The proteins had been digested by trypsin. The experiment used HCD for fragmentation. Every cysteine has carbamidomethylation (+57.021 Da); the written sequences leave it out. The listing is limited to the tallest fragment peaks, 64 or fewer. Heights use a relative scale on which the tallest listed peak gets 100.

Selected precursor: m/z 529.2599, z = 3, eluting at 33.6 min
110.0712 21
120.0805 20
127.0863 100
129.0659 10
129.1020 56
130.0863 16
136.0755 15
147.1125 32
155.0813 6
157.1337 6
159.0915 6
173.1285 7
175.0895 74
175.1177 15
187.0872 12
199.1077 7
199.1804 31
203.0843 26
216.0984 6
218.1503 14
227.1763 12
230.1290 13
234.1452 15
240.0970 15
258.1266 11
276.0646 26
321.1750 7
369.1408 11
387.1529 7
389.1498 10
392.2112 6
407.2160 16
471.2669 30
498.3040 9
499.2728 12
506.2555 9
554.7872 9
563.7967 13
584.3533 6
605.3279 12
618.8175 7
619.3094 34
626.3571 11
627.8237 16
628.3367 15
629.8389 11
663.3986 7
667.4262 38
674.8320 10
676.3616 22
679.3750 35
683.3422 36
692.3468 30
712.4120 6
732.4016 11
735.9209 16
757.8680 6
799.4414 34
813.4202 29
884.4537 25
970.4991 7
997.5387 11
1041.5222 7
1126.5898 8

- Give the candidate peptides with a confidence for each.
  AMEQELAHAVNASSK, 0.99

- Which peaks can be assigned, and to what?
  m/z 110.0712: imm H
m/z 129.1020: y1-H2O
m/z 130.0863: y1-NH3
m/z 147.1125: y1
m/z 175.0895: a2
m/z 203.0843: b2
m/z 234.1452: y2
m/z 321.1750: y3
m/z 369.1408: int. EQE-H2O
m/z 387.1529: int. EQE
m/z 389.1498: int. MEQ
m/z 392.2112: y4
m/z 407.2160: y8++
m/z 499.2728: y10++
m/z 506.2555: y5
m/z 554.7872: y11-H2O++
m/z 563.7967: y11++
m/z 605.3279: y6
m/z 618.8175: y12-H2O++
m/z 619.3094: y12-NH3++
m/z 627.8237: y12++
m/z 676.3616: y7
m/z 683.3422: y13-H2O++
m/z 692.3468: y13++
m/z 757.8680: y14++
m/z 813.4202: y8
m/z 884.4537: y9
m/z 997.5387: y10
m/z 1126.5898: y11

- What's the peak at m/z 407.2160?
  The peak at m/z 407.2160 is assigned to y8++, which represents the last 8 residues (HAVNASSK), charge 2+.

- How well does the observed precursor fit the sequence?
  Theoretical m/z 529.2595; mass error +0.8 ppm.

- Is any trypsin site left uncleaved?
  Zero.